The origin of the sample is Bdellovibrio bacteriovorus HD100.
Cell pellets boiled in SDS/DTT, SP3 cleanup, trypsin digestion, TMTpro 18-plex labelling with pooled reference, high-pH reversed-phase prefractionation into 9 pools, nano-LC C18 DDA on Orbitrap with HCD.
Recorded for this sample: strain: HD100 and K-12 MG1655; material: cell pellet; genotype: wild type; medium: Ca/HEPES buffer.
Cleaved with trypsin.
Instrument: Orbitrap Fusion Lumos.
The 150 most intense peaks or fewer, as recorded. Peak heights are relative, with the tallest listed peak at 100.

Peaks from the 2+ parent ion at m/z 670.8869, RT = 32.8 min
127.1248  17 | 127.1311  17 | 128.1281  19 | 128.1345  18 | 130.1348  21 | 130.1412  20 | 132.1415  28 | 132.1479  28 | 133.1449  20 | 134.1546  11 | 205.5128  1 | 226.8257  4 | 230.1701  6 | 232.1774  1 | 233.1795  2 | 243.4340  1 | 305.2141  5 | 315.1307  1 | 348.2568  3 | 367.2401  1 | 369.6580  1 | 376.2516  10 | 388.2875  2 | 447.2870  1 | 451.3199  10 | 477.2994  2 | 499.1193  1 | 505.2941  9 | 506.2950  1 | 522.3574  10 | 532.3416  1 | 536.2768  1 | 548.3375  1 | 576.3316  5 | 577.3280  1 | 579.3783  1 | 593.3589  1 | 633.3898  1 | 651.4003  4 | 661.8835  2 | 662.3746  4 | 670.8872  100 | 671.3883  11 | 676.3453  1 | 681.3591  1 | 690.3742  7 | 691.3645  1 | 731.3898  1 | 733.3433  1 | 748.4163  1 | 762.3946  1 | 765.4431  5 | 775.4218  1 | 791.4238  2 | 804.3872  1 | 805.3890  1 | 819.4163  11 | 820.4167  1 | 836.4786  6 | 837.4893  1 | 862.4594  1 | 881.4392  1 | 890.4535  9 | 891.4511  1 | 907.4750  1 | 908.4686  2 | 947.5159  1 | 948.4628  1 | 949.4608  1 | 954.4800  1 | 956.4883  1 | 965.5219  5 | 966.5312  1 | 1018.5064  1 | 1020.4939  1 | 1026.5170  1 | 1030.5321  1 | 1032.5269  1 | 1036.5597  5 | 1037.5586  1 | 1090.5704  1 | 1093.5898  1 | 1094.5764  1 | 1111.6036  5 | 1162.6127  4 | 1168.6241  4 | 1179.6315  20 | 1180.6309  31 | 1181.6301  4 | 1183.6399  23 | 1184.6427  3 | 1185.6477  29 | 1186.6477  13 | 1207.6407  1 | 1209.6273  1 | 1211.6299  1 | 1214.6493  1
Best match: (tmtpro)-AEANEAK(tmtpro) 0.99
Modifications: a TMTpro tag on the N-terminus and a TMTpro tag on K7
Elemental formula: C45[13C]14H99N11[15N]4O19
Precursor error: -0.0 ppm
Matched intensity: 70%
Cleavages seen: 6 of 6
From protein: Uncharacterized protein (Bd2697, Q6MJS2)
Location: 54-60
Protein's organism: Bdellovibrio bacteriovorus
Measured neutral mass: 1339.759 Da
Fragment matches:
127.1248 → reporter ion
127.1311 → reporter ion
128.1281 → reporter ion
128.1345 → reporter ion
130.1348 → reporter ion
130.1412 → reporter ion
132.1415 → reporter ion
132.1479 → reporter ion
133.1449 → reporter ion
134.1546 → reporter ion
305.2141 → whole tag
315.1307 → internal-EAN
348.2568 → a1
376.2516 → b1
451.3199 → y1
477.2994 → a2
505.2941 → b2
506.2950 → b2 isotope
522.3574 → y2
548.3375 → a3
576.3316 → b3
633.3898 → y3-H2O
651.4003 → y3
661.8835 → parent-H2O++
662.3746 → parent-NH3++
670.8872 → parent++
671.3883 → parent++ isotope
690.3742 → b4
748.4163 → y4-NH3
765.4431 → y4
791.4238 → a5
819.4163 → b5
820.4167 → b5 isotope
836.4786 → y5
837.4893 → y5 isotope
862.4594 → a6
890.4535 → b6
891.4511 → b6 isotope
947.5159 → y6-H2O
965.5219 → y6
966.5312 → y6 isotope